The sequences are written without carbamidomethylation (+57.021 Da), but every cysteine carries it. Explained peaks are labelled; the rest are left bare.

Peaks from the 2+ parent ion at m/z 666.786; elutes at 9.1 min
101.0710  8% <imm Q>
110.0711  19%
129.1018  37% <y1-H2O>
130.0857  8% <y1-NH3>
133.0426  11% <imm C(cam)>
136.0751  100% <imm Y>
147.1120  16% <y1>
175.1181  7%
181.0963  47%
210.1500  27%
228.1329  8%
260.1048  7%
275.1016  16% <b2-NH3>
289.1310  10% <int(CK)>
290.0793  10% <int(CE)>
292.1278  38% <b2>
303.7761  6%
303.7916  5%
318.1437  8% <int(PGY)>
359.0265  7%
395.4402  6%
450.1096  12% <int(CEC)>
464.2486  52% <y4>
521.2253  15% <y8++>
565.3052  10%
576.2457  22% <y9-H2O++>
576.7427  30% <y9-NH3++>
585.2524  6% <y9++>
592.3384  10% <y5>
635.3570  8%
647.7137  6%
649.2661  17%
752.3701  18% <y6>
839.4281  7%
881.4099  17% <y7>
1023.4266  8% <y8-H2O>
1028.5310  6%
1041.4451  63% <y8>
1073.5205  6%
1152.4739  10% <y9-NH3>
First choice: YQCECKPGYK
Estimated probability: 99%
Calculated monoisotopic mass: 1331.5638 Da
Intensity explained: 73%
Bonds covered: 7 of 9
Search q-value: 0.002
Precursor neutral mass: 1331.557 Da
Peptide ends: one end was not made by the enzyme

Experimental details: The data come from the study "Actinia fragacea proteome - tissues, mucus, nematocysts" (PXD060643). Origin (species): Actinia fragacea. Conditions of this sample: extract: SDT buffer protein extract, trypsin digest. The sample was digested using trypsin. Instrument = Q Exactive HF; fragmentation = HCD.